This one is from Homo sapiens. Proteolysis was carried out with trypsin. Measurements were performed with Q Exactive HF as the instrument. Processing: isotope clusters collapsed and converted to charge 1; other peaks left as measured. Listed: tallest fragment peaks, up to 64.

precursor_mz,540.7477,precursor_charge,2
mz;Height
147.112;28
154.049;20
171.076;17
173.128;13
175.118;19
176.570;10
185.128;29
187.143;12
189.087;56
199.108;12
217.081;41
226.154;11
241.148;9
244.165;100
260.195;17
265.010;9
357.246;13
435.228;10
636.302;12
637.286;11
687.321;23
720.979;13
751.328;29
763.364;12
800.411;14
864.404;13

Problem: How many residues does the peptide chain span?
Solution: It contains 9 residues.

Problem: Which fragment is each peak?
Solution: a2 = 189.087; b2 = 217.081; y6 = 751.328; y1 = 147.112; y2 = 260.195; y7-CH4SO = 800.411; y7 = 864.404; y5 = 636.302

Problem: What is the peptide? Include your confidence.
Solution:
  SEIDM(ox)NDIK (almost certain, 99%)

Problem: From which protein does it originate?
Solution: Annexin A1 (ANXA1, P04083), residues 304 to 312.

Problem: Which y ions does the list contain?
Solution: y1, y2, y5, y6 and y7.

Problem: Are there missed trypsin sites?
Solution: It has none.